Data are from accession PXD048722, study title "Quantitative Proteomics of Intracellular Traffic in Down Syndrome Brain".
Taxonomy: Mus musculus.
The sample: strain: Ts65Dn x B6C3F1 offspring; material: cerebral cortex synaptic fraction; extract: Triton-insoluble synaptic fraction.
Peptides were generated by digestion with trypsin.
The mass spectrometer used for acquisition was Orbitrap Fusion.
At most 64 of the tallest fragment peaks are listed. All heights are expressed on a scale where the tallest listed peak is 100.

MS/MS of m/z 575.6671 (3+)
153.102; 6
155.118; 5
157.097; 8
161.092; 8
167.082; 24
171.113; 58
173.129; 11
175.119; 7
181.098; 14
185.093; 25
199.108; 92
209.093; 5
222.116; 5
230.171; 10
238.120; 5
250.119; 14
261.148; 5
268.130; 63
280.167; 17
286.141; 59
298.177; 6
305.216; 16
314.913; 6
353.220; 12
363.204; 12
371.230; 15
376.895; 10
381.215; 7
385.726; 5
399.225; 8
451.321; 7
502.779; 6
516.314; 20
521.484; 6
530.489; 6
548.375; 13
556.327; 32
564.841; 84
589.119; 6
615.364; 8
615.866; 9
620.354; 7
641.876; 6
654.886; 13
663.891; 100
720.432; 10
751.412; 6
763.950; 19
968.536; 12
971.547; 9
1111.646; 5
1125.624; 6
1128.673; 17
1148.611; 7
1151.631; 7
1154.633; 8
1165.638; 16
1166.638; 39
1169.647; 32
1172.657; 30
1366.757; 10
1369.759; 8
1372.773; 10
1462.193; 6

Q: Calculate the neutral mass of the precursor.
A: It is 1723.979 Da, since (m/z − 1.00728) × 3 gives that value.

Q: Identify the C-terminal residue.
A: K = lysine.

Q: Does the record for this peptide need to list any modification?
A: Yes. Present: a TMTpro tag on K13.

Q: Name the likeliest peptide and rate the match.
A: TPSLPTPPTREPK[+304.2071]
Reliability: 99%
Competing matches: nothing close

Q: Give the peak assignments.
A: y1 451.32, y2 548.38, y6^2+ 516.31, y7 1128.67, y7^2+ 564.84, y8^2+ 615.36, y9^2+ 663.89, y10^2+ 720.43, y11^2+ 763.95, b2 199.11, b3 286.14, b4 399.23, y7-NH3 1111.65, y7-NH3^2+ 556.33, y9-H2O^2+ 654.89, b2-H2O 181.10, b3-H2O 268.13, b4-H2O 381.22, a2 171.11, a4 371.23, internal PS-CO 157.10, internal PS-H2O 167.08, internal PS 185.09, internal PSL-H2O 280.17, internal PSL 298.18, whole tag 305.22, y8^2+ M+1 615.87

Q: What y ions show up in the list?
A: y1, y2, y6, y7, y8, y9, y10 and y11.